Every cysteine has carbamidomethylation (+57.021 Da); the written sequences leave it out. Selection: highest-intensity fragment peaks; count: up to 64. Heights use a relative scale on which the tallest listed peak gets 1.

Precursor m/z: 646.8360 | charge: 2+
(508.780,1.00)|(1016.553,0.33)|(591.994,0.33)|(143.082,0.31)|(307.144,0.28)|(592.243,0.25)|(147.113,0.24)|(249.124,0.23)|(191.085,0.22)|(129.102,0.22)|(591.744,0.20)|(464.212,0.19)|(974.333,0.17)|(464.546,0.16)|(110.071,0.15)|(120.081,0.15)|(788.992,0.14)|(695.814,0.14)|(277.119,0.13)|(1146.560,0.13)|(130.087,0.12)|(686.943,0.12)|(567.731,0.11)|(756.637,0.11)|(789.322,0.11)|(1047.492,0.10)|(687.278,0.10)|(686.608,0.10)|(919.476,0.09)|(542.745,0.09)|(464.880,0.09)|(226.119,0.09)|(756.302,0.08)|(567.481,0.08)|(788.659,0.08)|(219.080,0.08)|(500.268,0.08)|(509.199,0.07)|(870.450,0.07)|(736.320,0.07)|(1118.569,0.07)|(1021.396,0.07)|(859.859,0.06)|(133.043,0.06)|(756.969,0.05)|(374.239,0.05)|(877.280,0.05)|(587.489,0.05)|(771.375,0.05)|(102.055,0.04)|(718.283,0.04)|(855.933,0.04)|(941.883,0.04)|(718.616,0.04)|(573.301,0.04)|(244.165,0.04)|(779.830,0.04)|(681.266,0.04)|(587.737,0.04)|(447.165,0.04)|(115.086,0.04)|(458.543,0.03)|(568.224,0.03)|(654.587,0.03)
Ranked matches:
1. FEPPRYEAGVK 98%
PTMs: none
Explained intensity: 37%
Backbone bonds with an ion: 5 of 10
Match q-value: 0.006
Order not fixed by the main ion series: P3-E7, A8-G9
Annotated peaks: y9(2+) 508.780, y9 1016.553, y1 147.113, a2 249.124, y1-H2O 129.102, F immonium 120.081, b2 277.119, b10 1146.560, y1-NH3 130.087, b9 1047.492, y9-NH3(2+) 500.268, a10 1118.569, y4 374.239, E immonium 102.055, y10(2+) 573.301

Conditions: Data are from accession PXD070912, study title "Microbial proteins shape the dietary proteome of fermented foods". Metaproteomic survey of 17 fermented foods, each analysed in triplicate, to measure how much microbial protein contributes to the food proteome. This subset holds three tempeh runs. Conditions of this sample: material: tempeh; extract: SDS lysate, S-Trap tryptic peptides. Peptides were generated by digestion with trypsin. These are HCD spectra acquired on Orbitrap Exploris 480.